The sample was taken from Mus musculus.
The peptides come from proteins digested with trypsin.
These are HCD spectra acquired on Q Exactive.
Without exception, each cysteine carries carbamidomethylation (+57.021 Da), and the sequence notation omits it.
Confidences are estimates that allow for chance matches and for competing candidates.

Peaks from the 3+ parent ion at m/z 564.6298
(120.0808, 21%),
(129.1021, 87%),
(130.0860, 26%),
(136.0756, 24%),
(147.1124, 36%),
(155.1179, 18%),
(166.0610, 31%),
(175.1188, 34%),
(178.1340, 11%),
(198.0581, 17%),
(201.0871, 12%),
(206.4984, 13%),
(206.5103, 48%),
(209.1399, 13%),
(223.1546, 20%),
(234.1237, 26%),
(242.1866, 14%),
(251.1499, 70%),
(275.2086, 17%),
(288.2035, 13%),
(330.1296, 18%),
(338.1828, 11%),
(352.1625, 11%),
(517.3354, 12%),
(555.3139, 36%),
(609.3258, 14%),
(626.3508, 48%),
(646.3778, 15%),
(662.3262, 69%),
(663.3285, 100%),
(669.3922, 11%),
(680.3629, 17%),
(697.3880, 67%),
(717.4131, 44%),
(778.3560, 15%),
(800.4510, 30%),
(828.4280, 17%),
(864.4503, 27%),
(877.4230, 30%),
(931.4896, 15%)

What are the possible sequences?
[Delta:H(2)C(2)]-KAITDAAMM[Oxidation]AEELKK (85%)

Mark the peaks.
{"y1 +K": 147.1124, "y2 +K": 275.2086, "y4 +EL": 517.3354, "y5 +E": 646.3778, "y6 +A": 717.4131, "y7 +M[Oxidation]": 864.4503, "b1 +[Delta:H(2)C(2)]-K": 155.1179, "b5": 555.3139, "b6 +A": 626.3508, "b7 +A": 697.3880, "b8 +M": 828.4280, "y1-H2O": 129.1021, "y1-NH3": 130.0860, "y7-CH4SO": 800.4510, "y8-CH4SO": 931.4896, "b6-NH3": 609.3258, "b7-NH3": 680.3629, "a7": 669.3922, "int AEE": 330.1296}

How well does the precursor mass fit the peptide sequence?
Since the calculated m/z is 564.6284, the error works out to +2.5 ppm.